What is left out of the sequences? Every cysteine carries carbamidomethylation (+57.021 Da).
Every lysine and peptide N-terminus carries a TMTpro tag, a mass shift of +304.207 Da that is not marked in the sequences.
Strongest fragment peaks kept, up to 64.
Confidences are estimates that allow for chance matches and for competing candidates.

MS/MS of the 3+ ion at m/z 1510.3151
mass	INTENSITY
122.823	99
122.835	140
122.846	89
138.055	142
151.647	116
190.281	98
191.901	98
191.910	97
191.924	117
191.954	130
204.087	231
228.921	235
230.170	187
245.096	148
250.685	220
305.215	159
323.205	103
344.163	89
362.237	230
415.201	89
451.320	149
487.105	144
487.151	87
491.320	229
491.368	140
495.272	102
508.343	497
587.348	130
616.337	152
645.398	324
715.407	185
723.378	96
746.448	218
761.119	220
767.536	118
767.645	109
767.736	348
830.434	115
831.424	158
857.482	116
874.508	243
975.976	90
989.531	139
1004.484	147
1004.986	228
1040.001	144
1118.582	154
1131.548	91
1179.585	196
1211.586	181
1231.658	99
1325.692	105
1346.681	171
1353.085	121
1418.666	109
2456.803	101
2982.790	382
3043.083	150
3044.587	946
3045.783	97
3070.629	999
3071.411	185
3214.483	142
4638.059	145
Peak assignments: 451.32 y1+; 508.34 y2+; 645.40 y3+; 323.21 y3++; 746.45 y4+; 874.51 y5+; 989.53 y6+; 495.27 y6++; 1118.58 y7+; 1231.66 y8+; 616.34 y8++; 1346.68 y9+; 723.38 y10++; 975.98 y14++; 1004.48 y15++; 1040.00 y16++; 1211.59 y19++; 362.24 b1+; 587.35 b3+; 715.41 b4+; 830.43 b5+; 491.32 y2-NH3+; 857.48 y5-NH3+; 1179.59 y19-CH4SO++; 344.16 int(PM(+15.99)V); 415.20 int(PM(+15.99)VA); 305.22 cleaved tag; 1004.99 y15++ iso1
Interpretation: GPQQDS(+79.97)DS(+79.97)DDGEALGGNPM(+15.99)VAGFQDDVDIEDQTHGK (very high)
Chemical formula: C168[13C]14H282N46[15N]4O78P2S
Calculated monoisotopic mass: 4527.9184 Da
Explained intensity: 40%
Bonds covered: 18 of 35
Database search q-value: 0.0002
Protein match: Rab-like protein 6 (Rabl6, Q5U3K5)
Protein positions: 431-466
Precursor neutral mass: 4527.923 Da
Residues whose order the peaks leave open: P2-Q3, S6-N17, P18-V20, F23-D26

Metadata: Material from Mus musculus was analysed. Sample details: material: whole brain; time: postnatal day 21; extract: phosphopeptide immunoaffinity enrichment. Digestion enzyme: trypsin. Acquisition: HCD on Orbitrap Fusion.